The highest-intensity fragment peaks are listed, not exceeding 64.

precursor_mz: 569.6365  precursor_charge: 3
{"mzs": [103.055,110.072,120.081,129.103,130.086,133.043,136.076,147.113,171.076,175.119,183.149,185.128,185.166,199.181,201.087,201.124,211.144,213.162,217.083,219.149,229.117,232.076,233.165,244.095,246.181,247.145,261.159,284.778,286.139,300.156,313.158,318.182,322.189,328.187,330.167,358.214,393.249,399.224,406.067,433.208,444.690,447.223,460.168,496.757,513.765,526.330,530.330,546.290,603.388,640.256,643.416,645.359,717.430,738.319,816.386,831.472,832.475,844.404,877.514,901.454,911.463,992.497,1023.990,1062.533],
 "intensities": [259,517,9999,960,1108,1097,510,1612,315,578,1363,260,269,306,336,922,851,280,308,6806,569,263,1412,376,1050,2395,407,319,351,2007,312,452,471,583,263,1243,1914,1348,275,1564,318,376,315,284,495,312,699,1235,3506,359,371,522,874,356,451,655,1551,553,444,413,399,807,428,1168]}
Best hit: FVADLVAC(+57.02)NNPIFVK
How sure: high
Next best: -
Chemical formula: C79H123N19O21S; Error: +0.9 ppm; Explained intensity: 77%; Bond coverage: 11 of 14
Peak annotations: 120.08: imm F | 129.10: y1-18 | 130.09: y1-17 | 133.04: imm C(cam) | 147.11: y1 | 183.15: internal PI-28 | 185.17: internal LV-28 | 201.12: internal DL-28 | 211.14: internal PI | 213.16: internal LV | 219.15: a2 | 229.12: internal DL | 232.08: internal AC(+57.02) | 233.17: internal IF-28 | 246.18: y2 | 247.15: b2 | 261.16: internal IF | 286.14: internal VAD | 300.16: internal ADL | 318.18: b3 | 328.19: internal DLV | 358.21: internal PIF | 393.25: y3 | 399.22: internal VADL | 433.21: b4 | 546.29: b5 | 603.39: y5 | 645.36: b6 | 717.43: y6 | 831.47: y7 | 1062.53: y9

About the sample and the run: The sample was sourced from Drosophila melanogaster. Proteolytic enzyme: trypsin. Acquisition instrument: Q Exactive.